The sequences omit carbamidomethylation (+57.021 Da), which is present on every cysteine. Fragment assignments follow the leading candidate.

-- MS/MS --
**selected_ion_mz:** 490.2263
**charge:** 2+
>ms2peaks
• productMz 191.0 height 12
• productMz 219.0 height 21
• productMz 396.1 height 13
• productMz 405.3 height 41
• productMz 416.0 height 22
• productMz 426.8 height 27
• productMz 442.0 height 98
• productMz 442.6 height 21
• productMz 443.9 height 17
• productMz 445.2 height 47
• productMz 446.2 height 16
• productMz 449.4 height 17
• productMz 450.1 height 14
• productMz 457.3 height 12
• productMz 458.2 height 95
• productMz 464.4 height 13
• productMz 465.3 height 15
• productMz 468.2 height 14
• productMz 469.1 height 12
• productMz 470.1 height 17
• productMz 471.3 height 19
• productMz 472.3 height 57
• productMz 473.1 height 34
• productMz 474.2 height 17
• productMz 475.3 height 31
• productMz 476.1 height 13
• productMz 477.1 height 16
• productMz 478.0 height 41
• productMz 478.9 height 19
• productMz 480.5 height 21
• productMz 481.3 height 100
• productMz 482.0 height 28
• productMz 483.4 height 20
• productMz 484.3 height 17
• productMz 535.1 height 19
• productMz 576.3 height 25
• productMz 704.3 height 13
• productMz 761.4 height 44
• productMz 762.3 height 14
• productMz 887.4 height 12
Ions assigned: 191.0 = a_2 | 219.0 = b_2 | 445.2 = y_4 | 446.2 = y_4 isotope | 481.3 = precursor-H2O(2+) | 535.1 = b_5 | 576.3 = y_5 | 704.3 = y_6 | 761.4 = y_7 | 762.3 = y_7 isotope
First choice: M(ox)AGQMGNVR, 0.99
Modified residues: oxidation on M1 | Elemental formula: C37H66N14O13S2 | Calculated monoisotopic mass: 978.4375 Da | Error: +0.5 ppm | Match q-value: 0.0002

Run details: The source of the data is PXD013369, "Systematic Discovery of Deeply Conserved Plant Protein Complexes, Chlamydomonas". The sample under study is from Chlamydomonas reinhardtii. Conditions of this sample: run type: fraction series; strain: UTEX 2337 (cell wall-less); material: whole cells; extract: nuclear extract (CelLytic PN kit); method: size exclusion fractionation (BioSep-SEC-s4000), Orbitrap Fusion; fraction: 14. The proteins were cleaved with trypsin. Fragments were measured at unit resolution, so match them within 0.5 m/z.